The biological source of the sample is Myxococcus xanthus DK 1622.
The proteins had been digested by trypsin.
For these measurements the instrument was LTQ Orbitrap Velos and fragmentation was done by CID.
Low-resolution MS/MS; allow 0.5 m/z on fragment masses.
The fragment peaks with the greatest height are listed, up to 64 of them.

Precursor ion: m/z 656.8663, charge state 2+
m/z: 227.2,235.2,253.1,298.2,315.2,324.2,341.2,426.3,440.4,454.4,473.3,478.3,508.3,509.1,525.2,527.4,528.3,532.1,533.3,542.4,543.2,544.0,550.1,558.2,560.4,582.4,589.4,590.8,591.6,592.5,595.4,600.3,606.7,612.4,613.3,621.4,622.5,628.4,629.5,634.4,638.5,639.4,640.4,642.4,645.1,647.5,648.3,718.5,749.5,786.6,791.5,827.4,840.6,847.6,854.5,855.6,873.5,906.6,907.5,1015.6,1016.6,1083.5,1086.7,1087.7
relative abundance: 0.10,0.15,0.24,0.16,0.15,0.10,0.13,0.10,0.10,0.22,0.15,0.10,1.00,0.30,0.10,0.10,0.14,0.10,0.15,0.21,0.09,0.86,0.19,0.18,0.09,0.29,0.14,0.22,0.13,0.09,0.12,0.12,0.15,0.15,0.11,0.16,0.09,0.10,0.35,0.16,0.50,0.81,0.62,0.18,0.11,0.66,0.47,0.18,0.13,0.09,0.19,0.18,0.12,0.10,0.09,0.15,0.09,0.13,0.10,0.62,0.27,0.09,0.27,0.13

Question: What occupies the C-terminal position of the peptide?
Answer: R = arginine.

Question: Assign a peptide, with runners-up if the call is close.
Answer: LIAPAEASSNLAR
Confidence: high

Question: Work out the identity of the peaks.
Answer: b2 = 227.2, b3 = 298.2, y3-18 = 341.2, y4 = 473.3, y10^2 = 508.3, y5-18 = 542.4, y5-18 M+1 = 543.2, y11^2 = 544.0, y5 = 560.4, b6 = 595.4, y6 = 647.5, y7 = 718.5, b9 = 840.6, y8 = 847.6, y10 = 1015.6, y10 M+1 = 1016.6, y11 = 1086.7, y11 M+1 = 1087.7

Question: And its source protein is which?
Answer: Glutamyl-tRNA(Gln) amidotransferase subunit A (gatA, Q1DCA3), residues 311 to 323.

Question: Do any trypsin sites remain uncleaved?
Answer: The peptide contains none.

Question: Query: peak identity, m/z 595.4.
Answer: It is b6 at m/z 595.4: the first 6 residues (LIAPAE), charge 1+.

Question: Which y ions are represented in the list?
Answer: y4, y5, y6, y7, y8, y10 and y11.